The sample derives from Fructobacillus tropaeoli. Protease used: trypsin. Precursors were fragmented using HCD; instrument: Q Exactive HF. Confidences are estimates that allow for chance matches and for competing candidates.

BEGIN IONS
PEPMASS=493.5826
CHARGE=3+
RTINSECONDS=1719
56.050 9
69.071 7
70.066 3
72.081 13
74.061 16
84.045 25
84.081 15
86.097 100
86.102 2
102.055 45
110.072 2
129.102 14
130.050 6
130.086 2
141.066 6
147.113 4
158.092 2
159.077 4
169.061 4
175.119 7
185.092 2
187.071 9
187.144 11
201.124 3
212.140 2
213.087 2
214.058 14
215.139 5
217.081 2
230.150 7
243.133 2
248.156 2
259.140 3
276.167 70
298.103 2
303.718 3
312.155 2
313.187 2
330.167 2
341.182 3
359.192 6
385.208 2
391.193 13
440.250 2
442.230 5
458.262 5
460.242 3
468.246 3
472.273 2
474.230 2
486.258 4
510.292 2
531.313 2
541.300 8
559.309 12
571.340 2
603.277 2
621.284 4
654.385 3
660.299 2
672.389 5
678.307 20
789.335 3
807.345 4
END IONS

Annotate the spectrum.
{"72.081": "immonium V", "74.061": "a1+", "84.045": "immonium E-H2O", "84.081": "immonium K-NH3", "86.097": "immonium L/I", "102.055": "immonium E", "158.092": "y1-NH3+", "159.077": "int. EG-CO", "169.061": "int. EG-H2O", "175.119": "y1+", "187.071": "int. EG", "187.144": "int. TI-CO", "201.124": "int. VT", "212.140": "b2-H2O+", "215.139": "int. TI", "217.081": "int. TD", "230.150": "b2+", "243.133": "int. IE", "259.140": "y2-NH3+", "276.167": "y2+", "312.155": "int. EVT-H2O", "330.167": "int. EVT", "341.182": "b3-H2O+", "359.192": "b3+", "391.193": "y3+", "440.250": "b4-H2O+", "458.262": "b4+", "474.230": "y4-H2O+", "531.313": "a5+", "541.300": "b5-H2O+", "559.309": "b5+", "603.277": "y5-H2O+", "621.284": "y5+", "654.385": "b6-H2O+", "660.299": "y6-H2O+", "672.389": "b6+", "678.307": "y6+", "789.335": "y7-H2O+", "807.345": "y7+"}

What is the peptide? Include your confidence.
TKEVTIEGETDTR, probability 99%

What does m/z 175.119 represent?
m/z: 175.119 | Ion: y1+ | Description: the last residue (R), charge 1+

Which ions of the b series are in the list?
b2, b3, b4, b5 and b6.

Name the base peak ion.
The ion immonium L/I accounts for m/z 86.097: the immonium ion of leucine or isoleucine.